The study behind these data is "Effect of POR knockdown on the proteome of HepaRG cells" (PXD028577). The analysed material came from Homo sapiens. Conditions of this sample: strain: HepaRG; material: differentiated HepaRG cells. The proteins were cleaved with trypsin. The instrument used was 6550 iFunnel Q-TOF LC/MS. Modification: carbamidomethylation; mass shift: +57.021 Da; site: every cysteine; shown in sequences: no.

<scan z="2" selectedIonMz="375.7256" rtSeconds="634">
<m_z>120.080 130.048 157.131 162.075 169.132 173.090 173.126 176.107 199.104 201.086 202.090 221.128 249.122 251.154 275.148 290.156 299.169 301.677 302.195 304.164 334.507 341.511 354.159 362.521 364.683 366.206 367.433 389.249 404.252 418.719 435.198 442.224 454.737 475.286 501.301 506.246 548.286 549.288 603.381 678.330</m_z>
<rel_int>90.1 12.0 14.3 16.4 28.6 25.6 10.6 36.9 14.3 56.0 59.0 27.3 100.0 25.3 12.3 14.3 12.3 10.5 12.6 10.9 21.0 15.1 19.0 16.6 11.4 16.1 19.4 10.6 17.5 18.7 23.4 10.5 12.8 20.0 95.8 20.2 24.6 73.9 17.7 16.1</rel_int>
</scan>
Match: FKAVSAK (90%)
Modifications: none; Molecular formula: C35H59N9O9; Explained intensity: 15%; Source protein: Ubiquitin thioesterase OTUB1 (OTUB1, Q96FW1); Residues: 114-120; Taxon: Homo sapiens; Neutral mass: 749.437 Da; Residues the ladder does not order: V4-K7
Annotation:
120.080 → immonium F
475.286 → y5
603.381 → y6
404.252 → y4
302.195 → y6²⁺